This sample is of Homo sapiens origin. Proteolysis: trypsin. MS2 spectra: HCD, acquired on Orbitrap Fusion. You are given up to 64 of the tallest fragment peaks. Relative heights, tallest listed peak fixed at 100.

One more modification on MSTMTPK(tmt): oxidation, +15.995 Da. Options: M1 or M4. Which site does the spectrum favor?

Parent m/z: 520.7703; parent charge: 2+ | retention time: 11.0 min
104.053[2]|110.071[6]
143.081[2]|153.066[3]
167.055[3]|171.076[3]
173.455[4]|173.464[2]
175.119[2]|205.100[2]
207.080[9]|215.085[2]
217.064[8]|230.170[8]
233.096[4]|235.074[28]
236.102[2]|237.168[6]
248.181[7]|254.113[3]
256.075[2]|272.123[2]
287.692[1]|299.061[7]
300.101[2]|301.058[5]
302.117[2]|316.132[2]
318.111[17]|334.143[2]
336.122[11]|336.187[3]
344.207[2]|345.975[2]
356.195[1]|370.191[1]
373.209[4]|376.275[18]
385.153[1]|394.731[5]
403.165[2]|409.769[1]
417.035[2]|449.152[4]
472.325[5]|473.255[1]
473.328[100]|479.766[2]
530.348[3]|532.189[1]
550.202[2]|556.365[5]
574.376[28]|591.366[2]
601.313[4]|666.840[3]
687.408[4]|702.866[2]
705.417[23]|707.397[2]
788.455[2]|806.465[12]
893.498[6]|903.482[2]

Result: site M1, M(ox)STMTPK(tmt). The modification must be on M1, not on M4, to fit b(2) at 235.074, y(4) at 705.417 and y(5) at 806.465.

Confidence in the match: 99%
Annotation: 104.05 = imm. M, 171.08 = b(2)-CH4SO, 205.10 = internal-TM-CO, 207.08 = a(2), 215.09 = internal-TM-H2O, 217.06 = b(2)-H2O, 230.17 = whole tag, 233.10 = internal-TM, 235.07 = b(2), 272.12 = b(3)-CH4SO, 316.13 = internal-TMT-H2O, 318.11 = b(3)-H2O, 334.14 = internal-TMT, 336.12 = b(3), 344.21 = y(4)-H2O++, 376.28 = y(1), 394.73 = y(5)-H2O++, 403.17 = b(4)-CH4SO, 449.15 = b(4)-H2O, 473.33 = y(2), 550.20 = b(5)-H2O, 556.37 = y(3)-H2O, 574.38 = y(3), 687.41 = y(4)-H2O, 705.42 = y(4), 788.46 = y(5)-H2O, 806.47 = y(5), 893.50 = y(6)